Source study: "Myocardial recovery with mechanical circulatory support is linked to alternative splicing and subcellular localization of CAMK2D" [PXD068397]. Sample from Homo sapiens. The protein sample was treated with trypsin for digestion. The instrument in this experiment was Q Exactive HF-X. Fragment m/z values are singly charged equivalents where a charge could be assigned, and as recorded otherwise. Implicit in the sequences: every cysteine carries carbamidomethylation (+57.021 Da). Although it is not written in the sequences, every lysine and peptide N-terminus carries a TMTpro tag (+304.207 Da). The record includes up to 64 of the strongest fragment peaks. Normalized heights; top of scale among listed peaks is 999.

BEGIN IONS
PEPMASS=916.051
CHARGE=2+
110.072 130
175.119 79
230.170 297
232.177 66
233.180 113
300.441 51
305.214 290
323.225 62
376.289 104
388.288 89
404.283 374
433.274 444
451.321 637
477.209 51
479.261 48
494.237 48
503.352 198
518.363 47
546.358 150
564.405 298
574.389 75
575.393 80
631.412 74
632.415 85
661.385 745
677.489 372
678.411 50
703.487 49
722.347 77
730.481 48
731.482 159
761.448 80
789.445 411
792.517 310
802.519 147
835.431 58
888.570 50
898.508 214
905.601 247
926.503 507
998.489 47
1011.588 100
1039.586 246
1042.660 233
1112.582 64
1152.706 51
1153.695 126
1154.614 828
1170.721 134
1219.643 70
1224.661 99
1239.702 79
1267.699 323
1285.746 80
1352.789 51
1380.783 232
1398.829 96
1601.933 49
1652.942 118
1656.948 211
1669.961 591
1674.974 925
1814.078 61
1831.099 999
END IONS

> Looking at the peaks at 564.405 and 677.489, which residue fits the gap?
The two peaks differ by 113.084; this matches leucine or isoleucine (L/I), residue mass 113.084.

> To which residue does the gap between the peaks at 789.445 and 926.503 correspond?
The observed gap, 137.058, agrees with the residue mass of histidine (H), 137.059.

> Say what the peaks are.
451.321: y1
564.405: y2
677.489: y3
792.517: y4
905.601: y5
1042.660: y6
1170.721: y7
1285.746: y8
1398.829: y9
433.274: b1
546.358: b2
661.385: b3
789.445: b4
926.503: b5
1039.586: b6
1154.614: b7
1267.699: b8
1380.783: b9
888.570: y5-NH3
1152.706: y7-H2O
1153.695: y7-NH3
518.363: a2
761.448: a4
898.508: a5
1011.588: a6
1239.702: a8
1352.789: a9
1831.099: parent
479.261: int(HLDL)
494.237: int(LDQH)
110.072: immonium H
305.214: whole tag

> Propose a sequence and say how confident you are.
QLDQHLDLLK
Certainty: 99%

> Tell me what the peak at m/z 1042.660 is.
You are looking at y6 at m/z 1042.660, which corresponds to the last 6 residues (HLDLLK), charge 1+.

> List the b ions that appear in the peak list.
b1, b2, b3, b4, b5, b6, b7, b8 and b9.

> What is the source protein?
Laminin subunit beta-2 (LAMB2, P55268), residues 1313 to 1322.

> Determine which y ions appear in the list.
y1, y2, y3, y4, y5, y6, y7, y8 and y9.